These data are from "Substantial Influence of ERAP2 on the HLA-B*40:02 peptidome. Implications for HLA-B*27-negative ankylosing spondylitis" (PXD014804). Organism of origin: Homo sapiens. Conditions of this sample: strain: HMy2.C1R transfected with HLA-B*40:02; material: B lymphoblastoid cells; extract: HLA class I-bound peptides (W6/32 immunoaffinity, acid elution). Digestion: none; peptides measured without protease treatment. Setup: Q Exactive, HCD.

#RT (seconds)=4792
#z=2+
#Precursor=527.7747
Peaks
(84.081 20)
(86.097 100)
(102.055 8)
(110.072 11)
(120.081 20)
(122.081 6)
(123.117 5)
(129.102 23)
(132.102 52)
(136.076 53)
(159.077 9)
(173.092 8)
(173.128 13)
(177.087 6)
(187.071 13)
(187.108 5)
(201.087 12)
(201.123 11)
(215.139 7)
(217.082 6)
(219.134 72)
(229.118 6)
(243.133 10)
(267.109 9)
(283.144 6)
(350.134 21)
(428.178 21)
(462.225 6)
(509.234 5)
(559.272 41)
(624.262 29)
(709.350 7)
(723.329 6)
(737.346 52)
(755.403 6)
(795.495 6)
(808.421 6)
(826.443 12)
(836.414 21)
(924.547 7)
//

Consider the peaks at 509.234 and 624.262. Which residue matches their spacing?
The separation is 115.028, consistent with aspartate (D) at residue mass 115.027.

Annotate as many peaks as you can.
132.102 y1 | 219.134 y2 | 267.109 b2 | 509.234 b4 | 624.262 b5 | 737.346 b6 | 836.414 b7 | 462.225 b8++ | 201.123 y2-H2O | 709.350 a6 | 808.421 a7 | 187.108 int. VS | 215.139 int. EI-CO | 229.118 int. ID | 243.133 int. EI | 86.097 immonium L/I | 102.055 immonium E | 110.072 immonium H

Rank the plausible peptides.
HEEIDLVSL, 99%

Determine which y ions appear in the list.
y1 and y2.

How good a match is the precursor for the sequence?
Against the calculated m/z of 527.7744, the error is +0.6 ppm.

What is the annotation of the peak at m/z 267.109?
The signal at m/z 267.109 is annotated b2: the first 2 residues (HE), charge 1+.

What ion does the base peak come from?
m/z 86.097 represents immonium L/I, namely the immonium ion of leucine or isoleucine.